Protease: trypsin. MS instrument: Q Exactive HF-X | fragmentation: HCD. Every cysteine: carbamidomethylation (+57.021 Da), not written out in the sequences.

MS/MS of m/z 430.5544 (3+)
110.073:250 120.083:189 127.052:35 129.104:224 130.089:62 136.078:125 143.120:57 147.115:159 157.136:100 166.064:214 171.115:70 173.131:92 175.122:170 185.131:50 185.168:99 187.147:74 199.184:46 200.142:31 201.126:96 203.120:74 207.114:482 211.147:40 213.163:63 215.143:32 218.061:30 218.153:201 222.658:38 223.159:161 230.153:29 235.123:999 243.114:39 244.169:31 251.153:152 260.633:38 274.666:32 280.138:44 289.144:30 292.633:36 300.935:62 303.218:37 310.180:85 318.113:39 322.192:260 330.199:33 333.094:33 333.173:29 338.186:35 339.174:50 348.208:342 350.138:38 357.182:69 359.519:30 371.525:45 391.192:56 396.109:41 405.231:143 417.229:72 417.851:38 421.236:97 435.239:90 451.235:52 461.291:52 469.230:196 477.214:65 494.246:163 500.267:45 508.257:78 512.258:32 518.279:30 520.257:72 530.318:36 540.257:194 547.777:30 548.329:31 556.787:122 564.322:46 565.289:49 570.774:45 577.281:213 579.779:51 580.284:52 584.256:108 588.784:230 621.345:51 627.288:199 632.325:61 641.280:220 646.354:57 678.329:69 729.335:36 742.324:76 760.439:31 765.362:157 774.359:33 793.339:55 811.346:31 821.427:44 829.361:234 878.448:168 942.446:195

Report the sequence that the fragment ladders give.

The 3+ precursor at m/z 430.5544 corresponds to a neutral mass of 1288.641 Da.

The y series goes from the C-terminus, and its starting value is water plus a proton (19.018):
y1 175.122: +156.104 = R
y2 322.192: +147.070 = F
y3 469.230: +147.038 = M(+15.99)
y4 584.256: +115.026 = D
y5 641.280: +57.024 = G
y6 742.324: +101.044 = T
y7 829.361: +87.037 = S
y8 942.446: +113.085 = L/I
From: last y ion; to: whole peptide (MH+); difference: 347.20 = a gap, left open

The b-ion series, read from the N-terminus, with a start of 1.007 (one proton):
b2 211.147: +210.140 = maybe L/I + P; order not shown
b3 348.208: +137.061 = H
b4 461.291: +113.083 = L/I
b5 548.329: +87.038 = S
b(n) 821.427: +273.098 = maybe C(+57.02) + L/I, or S + W; order not shown
Delta mass, final b ion to full peptide (MH+ minus water): 450.21 = a gap, left open

Sequence with mass gaps: [210.140 Da]HLSTGDM[+15.9949]FR. L is written for L/I.

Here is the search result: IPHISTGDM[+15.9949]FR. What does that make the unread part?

210.140 = IP (calculated 210.137)
The whole peptide comes to 1288.623 Da, against 1288.641 measured.

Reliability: secure
Labelled peaks: {"175.122": "y1+", "322.192": "y2+", "469.230": "y3+", "584.256": "y4+", "292.633": "y4++", "641.280": "y5+", "742.324": "y6+", "829.361": "y7+", "942.446": "y8+", "540.257": "y9++", "588.784": "y10++", "211.147": "b2+", "348.208": "b3+", "461.291": "b4+", "548.329": "b5+", "274.666": "b5++", "821.427": "b8+", "405.231": "y3-CH4SO+", "520.257": "y4-CH4SO+", "260.633": "y4-CH4SO++", "577.281": "y5-CH4SO+", "678.329": "y6-CH4SO+", "765.362": "y7-CH4SO+", "811.346": "y7-H2O+", "878.448": "y8-CH4SO+", "508.257": "y9-CH4SO++", "556.787": "y10-CH4SO++", "579.779": "y10-H2O++", "330.199": "b3-H2O+", "530.318": "b5-H2O+", "338.186": "internal-HIS", "435.239": "internal-PHIS", "110.073": "immonium H", "120.083": "immonium F", "580.284": "y10-H2O++ iso1"}